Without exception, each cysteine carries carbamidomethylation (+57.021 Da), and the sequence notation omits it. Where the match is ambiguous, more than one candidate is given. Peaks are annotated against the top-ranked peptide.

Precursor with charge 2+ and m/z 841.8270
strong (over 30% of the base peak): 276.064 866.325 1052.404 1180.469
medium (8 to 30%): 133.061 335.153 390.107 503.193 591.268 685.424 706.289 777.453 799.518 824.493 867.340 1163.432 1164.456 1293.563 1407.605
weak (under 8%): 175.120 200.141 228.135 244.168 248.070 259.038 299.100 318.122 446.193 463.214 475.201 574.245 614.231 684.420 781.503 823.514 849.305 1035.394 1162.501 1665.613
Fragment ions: 175.120 = y1, 200.141 = internal NL-CO, 228.135 = internal NL, 248.070 = a2, 276.064 = b2, 318.122 = y2-NH3, 335.153 = y2, 390.107 = b3, 463.214 = y3, 475.201 = a4, 503.193 = b4, 574.245 = y4-NH3, 591.268 = y4, 614.231 = b5-NH3, 706.289 = y5, 849.305 = y6-NH3, 866.325 = y6, 1035.394 = y7-NH3, 1052.404 = y7, 1163.432 = y8-NH3, 1180.469 = y8, 1293.563 = y9, 1407.605 = y10
Match: DCNLQWCDQQCR, probability 0.99
PTMs: only the fixed ones
Molecular formula: C65H99N23O24S3
Explained intensity: 75%
Bonds covered: 10 of 11
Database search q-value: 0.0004
From protein: Tenascin-like isoform X1 (LOC113507201, A0A7E5WYC5)
Organism: Trichoplusia ni
Specificity: one end was not made by the enzyme

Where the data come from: Species listed for the study: Spodoptera frugiperda and Trichoplusia ni. Experimental condition: strain: High Five; material: cells; extract: tryptic peptides, high pH reversed-phase prefractionated; method: MaxQuant Andromeda peak list, HCD FTMS. Digestion was done with trypsin. The software merged each recognised isotope cluster into one peak at charge 1.